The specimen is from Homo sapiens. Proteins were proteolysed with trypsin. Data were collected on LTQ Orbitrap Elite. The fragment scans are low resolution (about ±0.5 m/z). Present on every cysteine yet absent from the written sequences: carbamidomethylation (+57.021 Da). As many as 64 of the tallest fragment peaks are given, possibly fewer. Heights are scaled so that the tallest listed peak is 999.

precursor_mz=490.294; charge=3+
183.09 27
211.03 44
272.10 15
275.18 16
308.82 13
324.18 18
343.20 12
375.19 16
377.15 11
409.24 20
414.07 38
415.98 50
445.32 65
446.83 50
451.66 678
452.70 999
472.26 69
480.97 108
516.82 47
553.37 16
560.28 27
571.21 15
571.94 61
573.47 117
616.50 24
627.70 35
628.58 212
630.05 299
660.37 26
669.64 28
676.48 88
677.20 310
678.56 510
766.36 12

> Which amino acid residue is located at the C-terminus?
Lysine, i.e. K.

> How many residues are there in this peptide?
13 residues in total.

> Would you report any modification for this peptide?
Yes, report a SILAC label on K13.

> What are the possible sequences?
IPLLSDLTHQISK[Label:2H(4)]
Reliability: 99%

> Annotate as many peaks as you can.
* 415.98 = y7++
* 516.82 = y9++
* 573.47 = y10++
* 630.05 = y11++
* 678.56 = y12++
* 452.70 = y12+++
* 211.03 = b2+
* 183.09 = a2+